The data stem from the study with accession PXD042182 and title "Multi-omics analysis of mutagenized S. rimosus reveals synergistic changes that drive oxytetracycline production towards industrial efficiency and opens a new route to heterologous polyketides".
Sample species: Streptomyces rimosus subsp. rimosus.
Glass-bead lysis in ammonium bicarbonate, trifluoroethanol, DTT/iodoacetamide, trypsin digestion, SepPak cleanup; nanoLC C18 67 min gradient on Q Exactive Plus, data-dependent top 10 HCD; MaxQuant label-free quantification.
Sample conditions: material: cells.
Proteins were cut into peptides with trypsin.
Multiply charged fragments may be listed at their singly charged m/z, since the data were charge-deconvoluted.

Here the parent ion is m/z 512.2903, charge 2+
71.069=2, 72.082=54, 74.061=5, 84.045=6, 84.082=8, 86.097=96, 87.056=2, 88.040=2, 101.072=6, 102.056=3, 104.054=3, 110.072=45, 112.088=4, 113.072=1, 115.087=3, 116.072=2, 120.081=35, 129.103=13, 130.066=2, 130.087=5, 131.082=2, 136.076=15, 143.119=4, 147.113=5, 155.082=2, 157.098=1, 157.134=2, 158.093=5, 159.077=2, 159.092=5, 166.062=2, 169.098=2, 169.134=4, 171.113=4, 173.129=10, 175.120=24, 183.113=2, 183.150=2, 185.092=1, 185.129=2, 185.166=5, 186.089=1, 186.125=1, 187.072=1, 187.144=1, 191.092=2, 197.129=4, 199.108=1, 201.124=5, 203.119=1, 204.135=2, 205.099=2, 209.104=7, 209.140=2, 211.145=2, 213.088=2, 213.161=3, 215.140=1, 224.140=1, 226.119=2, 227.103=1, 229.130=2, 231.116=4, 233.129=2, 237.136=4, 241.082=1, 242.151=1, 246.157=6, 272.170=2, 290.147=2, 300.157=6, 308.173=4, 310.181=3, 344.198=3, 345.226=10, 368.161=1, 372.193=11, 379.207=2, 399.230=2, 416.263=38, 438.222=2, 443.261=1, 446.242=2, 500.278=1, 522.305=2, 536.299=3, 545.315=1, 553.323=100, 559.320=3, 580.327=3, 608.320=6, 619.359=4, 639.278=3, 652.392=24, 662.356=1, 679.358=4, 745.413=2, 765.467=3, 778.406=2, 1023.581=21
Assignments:
- 175.120: y1
- 246.157: y2
- 345.226: y3
- 416.263: y4
- 553.323: y5
- 652.392: y6
- 372.193: b3
- 608.320: b5
- 679.358: b6
- 158.093: y1-NH3
- 229.130: y2-NH3
- 536.299: y5-NH3
- 84.045: a1
- 231.116: a2
- 344.198: a3
- 580.327: a5
- 1023.581: prec
- 143.119: int(AV-CO)
- 171.113: int(AV)
- 185.166: int(LV-CO)
- 209.104: int(HA)
- 209.140: int(VH-CO)
- 213.161: int(LV)
- 237.136: int(VH)
- 242.151: int(AVA)
- 308.173: int(VHA)
- 379.207: int(HAVA)
- 72.082: immonium V
- 86.097: immonium L/I
- 101.072: immonium Q
- 110.072: immonium H
- 112.088: immonium R-NH3
- 120.081: immonium F
Best match: [Gln->pyro-Glu]-QFLVHAVAR (confidence 99%)
PTMs: cyclisation to pyroglutamate on the N-terminus | Bonds covered: 6 of 8 | Organism: Streptomyces rimosus | Order not fixed by the main ion series: Q1-L3